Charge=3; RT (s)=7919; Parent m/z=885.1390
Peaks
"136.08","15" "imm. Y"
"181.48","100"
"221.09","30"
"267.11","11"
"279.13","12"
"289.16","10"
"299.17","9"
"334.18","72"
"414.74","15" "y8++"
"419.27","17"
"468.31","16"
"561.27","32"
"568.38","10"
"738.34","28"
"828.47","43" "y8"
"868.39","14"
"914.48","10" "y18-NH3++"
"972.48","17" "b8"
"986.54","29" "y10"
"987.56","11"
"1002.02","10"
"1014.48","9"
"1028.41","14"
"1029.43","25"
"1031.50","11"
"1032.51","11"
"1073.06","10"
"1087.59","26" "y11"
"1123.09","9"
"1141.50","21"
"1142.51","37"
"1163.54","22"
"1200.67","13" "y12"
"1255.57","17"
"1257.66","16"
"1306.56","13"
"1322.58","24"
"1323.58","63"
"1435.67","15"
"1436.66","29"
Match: VSQFVTFYPGDVILTGTPPGVGVFR (prob. 60%)

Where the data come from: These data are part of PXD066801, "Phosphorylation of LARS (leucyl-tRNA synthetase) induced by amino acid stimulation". Sample species: Homo sapiens. Conditions of this sample: strain: HEK293T; material: cells; genotype: overexpression of FLAG-tagged LARS; extract: anti-FLAG affinity purification, in-gel digest of LARS band. Digestion was done with trypsin. Spectrometer: Orbitrap Eclipse.